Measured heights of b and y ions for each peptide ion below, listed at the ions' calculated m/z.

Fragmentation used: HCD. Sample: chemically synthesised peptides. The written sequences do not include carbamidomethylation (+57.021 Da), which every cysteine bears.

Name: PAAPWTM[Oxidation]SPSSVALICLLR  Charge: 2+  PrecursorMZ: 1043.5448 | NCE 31
169.10  110 "b_2", 175.12  80 "y_1", 240.13  160 "b_3", 288.20  30 "y_2"
337.19  60 "b_4", 401.29  40 "y_3", 523.27  80 "b_5", 561.32  190 "y_4"
614.86  20 "y_11^2", 624.31  70 "b_6", 674.40  90 "y_5", 771.35  60 "b_7"
782.42  20 "y_14^2", 787.49  70 "y_6", 858.52  150 "y_7", 875.45  40 "y_15^2"
923.98  999 "y_16^2", 957.59  40 "y_8", 959.50  260 "y_17^2", 1131.66  40 "y_10"
1228.71  529 "y_11", 1315.74  280 "y_12", 1462.78  100 "y_13", 1563.82  110 "y_14"
1749.90  10 "y_15"

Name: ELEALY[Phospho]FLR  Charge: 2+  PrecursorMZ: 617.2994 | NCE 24
175.12  120 "y_1", 243.13  230 "b_2", 288.20  80 "y_2", 372.18  120 "b_3"
396.20  220 "y_5^2", 431.71  280 "y_6^2", 435.27  230 "y_3", 443.21  90 "b_4"
496.24  130 "y_7^2", 552.78  60 "y_8^2", 556.30  40 "b_5", 678.30  999 "y_4"
791.39  619 "y_5", 799.33  20 "b_6", 862.42  749 "y_6", 991.46  380 "y_7"

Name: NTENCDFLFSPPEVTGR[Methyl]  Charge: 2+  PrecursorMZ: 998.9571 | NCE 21
189.13  10 "y_1", 216.10  10 "b_2", 246.16  50 "y_2", 347.20  60 "y_3"
459.18  20 "b_4", 619.21  20 "b_5", 672.37  30 "y_6", 734.24  70 "b_6"
769.42  999 "y_7", 826.89  70 "y_14^2", 856.45  649 "y_8", 881.31  60 "b_7"
994.39  130 "b_8", 1003.52  410 "y_9", 1116.60  210 "y_10", 1141.46  230 "b_9"
1228.49  350 "b_10", 1263.67  60 "y_11", 1378.70  70 "y_12"

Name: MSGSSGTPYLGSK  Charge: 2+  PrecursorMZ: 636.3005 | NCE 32
147.11  100 "y_1", 219.08  410 "b_2", 234.14  60 "y_2", 276.10  90 "b_3"
291.17  360 "y_3", 332.69  20 "y_6^2", 363.13  50 "b_4", 404.25  210 "y_4"
567.31  50 "y_5", 664.37  999 "y_6", 765.41  160 "y_7", 822.44  410 "y_8"
909.47  440 "y_9", 996.50  210 "y_10", 1053.52  649 "y_11", 1140.55  519 "y_12"

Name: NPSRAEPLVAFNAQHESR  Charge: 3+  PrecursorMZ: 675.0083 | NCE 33
175.12  368 "y_1", 212.10  105 "b_2", 262.15  368 "y_2", 264.63  105 "y_4^2"
328.16  184 "b_6^2", 364.18  105 "y_6^2", 376.69  657 "b_7^2", 391.19  184 "y_3"
421.20  158 "y_7^2", 433.23  263 "b_8^2", 482.76  289 "b_9^2", 494.73  158 "y_8^2"
518.28  210 "b_10^2", 528.25  447 "y_4", 530.25  79 "y_9^2", 655.32  579 "b_6"
656.31  526 "y_5", 684.85  79 "y_12^2", 727.35  421 "y_6", 752.37  158 "b_7"
841.39  710 "y_7", 865.45  999 "b_8", 964.52  342 "b_9", 988.46  552 "y_8"
1035.56  421 "b_10", 1059.50  605 "y_9", 1158.57  105 "y_10"

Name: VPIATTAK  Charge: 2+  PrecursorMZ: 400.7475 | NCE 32
147.11  140 "y_1", 197.13  90 "b_2", 218.15  120 "y_2", 319.20  170 "y_3"
351.21  839 "y_7^2", 420.25  210 "y_4", 491.28  999 "y_5", 604.37  729 "y_6"
701.42  300 "y_7"

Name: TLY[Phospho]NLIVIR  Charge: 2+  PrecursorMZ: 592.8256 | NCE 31
175.12  160 "y_1", 215.14  240 "b_2", 288.20  140 "y_2", 387.27  360 "y_3"
458.17  100 "b_3", 500.36  360 "y_4", 542.30  120 "y_8^2", 572.21  70 "b_4"
613.44  140 "y_5", 685.30  90 "b_5", 727.48  300 "y_6", 798.38  20 "b_6"
970.51  999 "y_7", 1083.60  50 "y_8"

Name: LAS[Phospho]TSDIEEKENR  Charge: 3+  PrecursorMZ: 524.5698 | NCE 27
175.12  130 "y_1", 185.13  599 "b_2", 273.65  50 "y_4^2", 289.16  130 "y_2"
338.17  160 "y_5^2", 352.13  100 "b_3", 402.70  60 "y_6^2", 418.20  190 "y_3"
459.24  450 "y_7^2", 516.75  140 "y_8^2", 546.30  160 "y_4", 560.27  519 "y_9^2"
610.79  559 "y_10^2", 655.23  90 "b_6", 675.34  230 "y_5", 694.29  999 "y_11^2"
729.81  320 "y_12^2", 804.38  270 "y_6", 917.47  100 "y_7", 1032.50  90 "y_8"

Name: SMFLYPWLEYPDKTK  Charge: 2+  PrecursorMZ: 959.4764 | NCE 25
219.08  60 "b_2", 248.16  20 "y_2", 366.15  350 "b_3", 376.26  20 "y_3"
479.23  300 "b_4", 588.34  100 "y_5", 638.83  140 "y_10^2", 642.30  120 "b_5"
720.36  150 "y_11^2", 739.35  10 "b_6", 751.40  70 "y_6", 776.91  60 "y_12^2"
850.44  100 "y_13^2", 880.44  60 "y_7", 993.53  50 "y_8", 1038.51  10 "b_8"
1167.55  20 "b_9", 1179.60  50 "y_9", 1276.66  999 "y_10", 1330.62  20 "b_10"
1439.72  200 "y_11", 1552.80  40 "y_12", 1699.87  10 "y_13"

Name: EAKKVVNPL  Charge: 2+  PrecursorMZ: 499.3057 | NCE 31
229.15  999 "y_2", 343.20  50 "y_3", 433.76  40 "b_8^2", 434.78  20 "y_8^2"
457.28  30 "b_4", 556.35  50 "b_5", 655.41  100 "b_6", 669.43  30 "y_6"
769.46  150 "b_7", 797.52  20 "y_7"

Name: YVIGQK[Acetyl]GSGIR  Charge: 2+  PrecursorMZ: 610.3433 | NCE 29
175.12  50 "y_1", 263.14  669 "b_2", 345.22  40 "y_3", 376.22  40 "b_3"
394.22  70 "y_7^2", 394.72  10 "b_7^2", 422.74  90 "y_8^2", 432.26  40 "y_4"
433.24  20 "b_4", 479.28  569 "y_9^2", 489.28  290 "y_5", 528.81  30 "y_10^2"
561.30  10 "b_5", 659.38  230 "y_6", 731.41  20 "b_6", 787.44  130 "y_7"
788.43  20 "b_7", 844.46  999 "y_8", 957.55  739 "y_9", 1056.62  30 "y_10"

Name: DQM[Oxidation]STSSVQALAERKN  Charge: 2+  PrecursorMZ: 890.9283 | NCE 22
244.09  73 "b_2", 261.16  49 "y_2", 391.13  122 "b_3", 417.26  171 "y_3"
546.30  122 "y_4", 617.34  268 "y_5", 730.42  122 "y_6", 769.39  244 "y_14^2"
801.46  171 "y_7", 824.90  536 "b_15^2", 833.41  999 "y_15^2", 929.52  195 "y_8"
980.40  49 "b_9", 1028.58  49 "y_9", 1115.62  122 "y_10", 1164.52  97 "b_11"
1202.65  122 "y_11", 1235.56  73 "b_12", 1364.60  73 "b_13", 1390.73  97 "y_13"

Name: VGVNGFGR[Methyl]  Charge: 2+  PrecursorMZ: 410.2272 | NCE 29
157.10  210 "b_2", 189.13  70 "y_1", 246.16  100 "y_2", 256.17  50 "b_3"
282.65  30 "y_5^2", 393.22  100 "y_3", 450.25  420 "y_4", 564.29  999 "y_5"
663.36  200 "y_6", 720.38  769 "y_7"

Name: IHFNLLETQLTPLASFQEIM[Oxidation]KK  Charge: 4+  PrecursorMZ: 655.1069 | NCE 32
147.11  40 "y_1", 251.15  210 "b_2", 268.17  10 "y_4^2", 275.21  60 "y_2"
313.18  20 "b_5^2", 369.72  40 "b_6^2", 398.22  100 "b_3", 422.24  70 "y_3"
434.24  40 "b_7^2", 436.57  70 "y_11^3", 470.25  70 "y_7^2", 484.76  80 "b_8^2"
512.26  280 "b_4", 513.77  30 "y_8^2", 535.33  60 "y_4", 548.79  30 "b_9^2"
549.29  120 "y_9^2", 605.33  10 "b_10^2", 605.83  70 "y_10^2", 625.35  809 "b_5"
654.36  999 "y_11^2", 655.86  140 "b_11^2", 664.37  90 "y_5", 704.88  470 "y_12^2"
738.43  330 "b_6", 761.42  230 "y_13^2", 792.43  80 "y_6", 825.45  40 "y_14^2"
867.47  270 "b_7", 875.97  70 "y_15^2", 939.50  80 "y_7", 940.50  70 "y_16^2"
968.52  40 "b_8", 1026.53  150 "y_8", 1096.58  80 "b_9", 1097.57  180 "y_9"
1098.59  100 "b_19^2", 1210.65  50 "y_10", 1307.70  170 "y_11", 1310.71  20 "b_11"
1408.75  40 "y_12"